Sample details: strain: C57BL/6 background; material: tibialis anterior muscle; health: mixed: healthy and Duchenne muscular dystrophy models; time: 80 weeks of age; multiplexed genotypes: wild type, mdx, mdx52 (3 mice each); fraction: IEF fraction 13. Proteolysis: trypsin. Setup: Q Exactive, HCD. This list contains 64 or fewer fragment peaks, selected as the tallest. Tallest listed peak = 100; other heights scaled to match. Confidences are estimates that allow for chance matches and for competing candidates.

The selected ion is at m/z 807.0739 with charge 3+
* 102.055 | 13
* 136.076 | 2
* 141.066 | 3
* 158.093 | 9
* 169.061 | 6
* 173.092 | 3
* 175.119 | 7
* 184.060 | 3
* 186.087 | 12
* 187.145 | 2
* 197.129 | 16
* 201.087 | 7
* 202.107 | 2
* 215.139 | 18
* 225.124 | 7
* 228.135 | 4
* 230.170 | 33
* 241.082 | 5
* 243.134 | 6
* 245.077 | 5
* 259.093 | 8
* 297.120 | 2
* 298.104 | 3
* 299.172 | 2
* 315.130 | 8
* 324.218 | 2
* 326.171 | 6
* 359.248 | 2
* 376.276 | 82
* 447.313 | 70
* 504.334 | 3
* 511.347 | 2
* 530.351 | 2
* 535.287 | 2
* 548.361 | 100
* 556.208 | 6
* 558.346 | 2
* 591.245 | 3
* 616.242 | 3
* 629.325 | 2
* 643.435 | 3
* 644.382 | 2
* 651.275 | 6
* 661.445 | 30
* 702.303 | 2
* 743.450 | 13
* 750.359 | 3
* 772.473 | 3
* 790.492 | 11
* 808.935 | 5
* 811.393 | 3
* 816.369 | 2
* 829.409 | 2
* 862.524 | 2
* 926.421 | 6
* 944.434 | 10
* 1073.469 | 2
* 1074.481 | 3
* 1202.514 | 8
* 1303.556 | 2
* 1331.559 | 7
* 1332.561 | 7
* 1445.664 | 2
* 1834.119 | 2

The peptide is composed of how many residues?
A total of 19 residues.

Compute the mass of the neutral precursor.
M = (m/z − 1.00728) × 3 = 2418.200 Da.

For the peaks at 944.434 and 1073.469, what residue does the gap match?
Measured gap 129.035 versus residue mass 129.043: a match to glutamate (E).

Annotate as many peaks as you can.
548.361 y3
376.276 y1
447.313 y2
230.170 intact tag
661.445 y4
215.139 a2
102.055 a1
186.087 NA internal
790.492 y5
944.434 b8
158.093 NA-CO internal
259.093 EE internal
1202.514 b10
315.130 NAE internal
1332.561 b11 isotope
1331.559 b11
225.124 b2-H2O
201.087 AE internal
926.421 b8-H2O
243.134 b2
326.171 b3-H2O
241.082 EE-H2O internal
245.077 ED internal
228.135 IN internal
811.393 b7-H2O
772.473 y5-H2O
173.092 TA internal
643.435 y4-H2O
1074.481 b9 isotope
829.409 b7
297.120 NAE-H2O internal
299.172 INA internal
530.351 y3-H2O
1073.469 b9
359.248 y1-NH3
629.325 b5

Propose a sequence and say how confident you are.
ELTERAEDEEEINAELTAK[TMT6plex] (confident)

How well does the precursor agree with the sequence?
Calculated m/z 807.0728 implies an error of +1.4 ppm.

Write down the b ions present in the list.
b2, b5, b7, b8, b9, b10 and b11.

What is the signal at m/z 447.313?
The signal at m/z 447.313 corresponds to y2, namely the last 2 residues (AK), charge 1+.